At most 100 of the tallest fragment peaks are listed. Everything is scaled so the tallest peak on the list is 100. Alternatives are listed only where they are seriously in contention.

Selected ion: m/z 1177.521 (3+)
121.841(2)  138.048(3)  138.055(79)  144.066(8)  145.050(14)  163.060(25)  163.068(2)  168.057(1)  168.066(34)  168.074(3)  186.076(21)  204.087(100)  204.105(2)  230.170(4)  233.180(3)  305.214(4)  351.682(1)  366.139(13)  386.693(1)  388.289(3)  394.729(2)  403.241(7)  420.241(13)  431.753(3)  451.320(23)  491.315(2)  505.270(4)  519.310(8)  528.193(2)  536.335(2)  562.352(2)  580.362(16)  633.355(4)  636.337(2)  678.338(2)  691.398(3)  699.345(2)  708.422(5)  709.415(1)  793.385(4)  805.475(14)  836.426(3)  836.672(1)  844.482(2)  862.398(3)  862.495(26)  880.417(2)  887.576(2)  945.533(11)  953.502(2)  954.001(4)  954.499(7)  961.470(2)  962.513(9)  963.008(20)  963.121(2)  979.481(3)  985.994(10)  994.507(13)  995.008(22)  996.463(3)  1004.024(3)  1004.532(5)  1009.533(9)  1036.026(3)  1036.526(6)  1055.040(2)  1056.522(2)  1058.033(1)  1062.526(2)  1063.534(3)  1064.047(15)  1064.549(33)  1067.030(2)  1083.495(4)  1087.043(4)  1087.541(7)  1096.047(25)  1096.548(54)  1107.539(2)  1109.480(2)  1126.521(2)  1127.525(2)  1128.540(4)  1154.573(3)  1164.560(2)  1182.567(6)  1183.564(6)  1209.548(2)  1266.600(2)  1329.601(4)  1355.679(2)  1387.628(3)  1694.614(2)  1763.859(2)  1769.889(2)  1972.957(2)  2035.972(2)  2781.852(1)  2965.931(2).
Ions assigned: y1+ 451.320, y2+ 580.362, y3+ 708.422, y4+ 805.475, y4++ 403.241, y5+ 862.495, y5++ 431.753, y6+ 1009.533, y6++ 505.270, y9++ 678.338, b1+ 420.241, b2+ 519.310, b3+ 633.355, b4+ 793.385, b5+ 880.417, b6+ 979.481, b7+ 1126.521, y2-H2O+ 562.352, y3-NH3+ 691.398, y4-NH3++ 394.729, y5-H2O+ 844.482, y6-CH4SO+ 945.533, b5-H2O+ 862.398, b6-H2O+ 961.470, b7-CH4SO+ 1062.526, a2+ 491.315, oxonium HexNAc fragment 138.055, oxonium HexNAc fragment 144.066, oxonium HexNAc-2H2O 168.066, oxonium HexNAc-H2O 186.076, oxonium HexNAc 204.087, oxonium HexHexNAc 366.139, oxonium Hex2HexNAc 528.193, Y0++ 994.507, Y1++ 1096.047, whole tag 305.214, Y0++ M+1 995.008, b7-CH4SO+ M+1 1063.534, Y1++ M+1 1096.548, b7+ M+1 1127.525
Call: [TMTpro]-DVN[Glycan:HexNAc2Hex7]C[Carbamidomethyl]SVM[Oxidation]GPQEK[TMTpro] as its M+2 isotope
Match confidence: 90%
Monoisotopic mass: 3527.5285 Da; Cleavages seen: 11 of 11; Protein match: Dipeptidyl peptidase 1 (CTSC, P53634); Order taken from the database: none

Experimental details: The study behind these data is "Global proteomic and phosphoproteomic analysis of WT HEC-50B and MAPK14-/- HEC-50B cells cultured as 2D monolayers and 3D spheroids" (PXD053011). The analysed material came from Homo sapiens. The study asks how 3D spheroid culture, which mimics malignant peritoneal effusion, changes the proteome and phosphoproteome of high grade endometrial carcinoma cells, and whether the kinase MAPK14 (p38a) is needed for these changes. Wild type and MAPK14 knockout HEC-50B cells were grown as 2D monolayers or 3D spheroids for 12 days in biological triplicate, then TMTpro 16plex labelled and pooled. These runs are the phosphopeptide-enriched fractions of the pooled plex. Conditions of this sample: strain: HEC-50B; material: cells; time: 12 days culture; extract: phosphopeptides (Fe-NTA enrichment); mixed conditions: wild type and MAPK14 knockout, 2D monolayer and 3D spheroid; fraction: 3. The sample was digested using trypsin. MS2 spectra: HCD, acquired on Orbitrap Exploris 480.